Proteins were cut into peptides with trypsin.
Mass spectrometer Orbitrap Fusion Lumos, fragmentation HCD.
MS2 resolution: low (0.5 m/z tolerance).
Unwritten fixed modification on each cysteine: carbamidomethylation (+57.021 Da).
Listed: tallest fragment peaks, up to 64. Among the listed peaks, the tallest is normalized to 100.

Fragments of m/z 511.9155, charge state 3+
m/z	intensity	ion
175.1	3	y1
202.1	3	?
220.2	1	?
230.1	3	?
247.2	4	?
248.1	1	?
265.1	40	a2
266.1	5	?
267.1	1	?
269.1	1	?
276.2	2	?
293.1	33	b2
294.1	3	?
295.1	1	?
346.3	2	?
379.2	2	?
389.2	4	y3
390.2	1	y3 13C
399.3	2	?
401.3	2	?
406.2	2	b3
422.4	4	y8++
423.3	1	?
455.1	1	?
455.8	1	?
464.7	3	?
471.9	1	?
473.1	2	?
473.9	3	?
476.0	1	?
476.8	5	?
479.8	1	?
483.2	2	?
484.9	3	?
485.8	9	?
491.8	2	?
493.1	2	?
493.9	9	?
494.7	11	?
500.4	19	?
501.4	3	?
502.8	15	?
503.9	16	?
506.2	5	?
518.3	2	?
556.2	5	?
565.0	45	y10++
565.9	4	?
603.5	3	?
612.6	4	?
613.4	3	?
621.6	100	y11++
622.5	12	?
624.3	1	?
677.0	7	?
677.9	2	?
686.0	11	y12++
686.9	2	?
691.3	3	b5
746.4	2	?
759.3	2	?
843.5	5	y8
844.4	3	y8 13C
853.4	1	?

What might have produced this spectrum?
M(+31.99)ELERPGGNEITR (90%)

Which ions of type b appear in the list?
b2, b3 and b5.

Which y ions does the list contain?
y1, y3, y8, y10, y11 and y12.

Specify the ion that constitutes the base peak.
The peak at m/z 621.6 is y11++: the last 11 residues (LERPGGNEITR), charge 2+.